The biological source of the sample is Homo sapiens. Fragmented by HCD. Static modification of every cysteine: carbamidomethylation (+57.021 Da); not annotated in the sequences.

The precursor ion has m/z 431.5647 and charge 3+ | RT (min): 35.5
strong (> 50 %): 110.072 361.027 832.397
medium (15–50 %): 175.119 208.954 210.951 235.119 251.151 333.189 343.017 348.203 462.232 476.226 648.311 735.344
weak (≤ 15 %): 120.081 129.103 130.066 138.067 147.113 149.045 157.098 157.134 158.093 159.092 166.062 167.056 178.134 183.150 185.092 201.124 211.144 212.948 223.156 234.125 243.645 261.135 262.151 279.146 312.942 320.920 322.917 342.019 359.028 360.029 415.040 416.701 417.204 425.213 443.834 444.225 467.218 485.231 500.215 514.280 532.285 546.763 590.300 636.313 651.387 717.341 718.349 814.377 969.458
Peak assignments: y1 175.119 | y2 262.151 | y3 333.189 | y4 462.232 | y5 648.311 | y6 735.344 | y7 832.397 | y7^2 416.701 | y8 969.458 | y8^2 485.231 | y10^2 590.300 | b2 211.144 | y1-17 158.093 | y4-18 444.225 | y8-18^2 476.226 | a2 183.150 | int. PS-28 157.098 | int. PS 185.092 | int. LH-28 223.156 | int. HP 235.119 | int. LH 251.151 | int. PLH 348.203 | int. PSWE 500.215 | int. PLHPS 532.285 | imm(H) 110.072 | imm(W) 159.092
Call: LPLHPSWEASR - 99%
Modified residues: none | Elemental formula: C59H89N17O16 | Calculated monoisotopic mass: 1291.6673 Da | Precursor error: +3.8 ppm | Explained intensity: 62% | Cleavages seen: 10 of 10 | From protein: Serum response factor-binding protein 1 (SRFBP1, Q8NEF9) | Organism: Homo sapiens | Order not fixed by the main ion series: none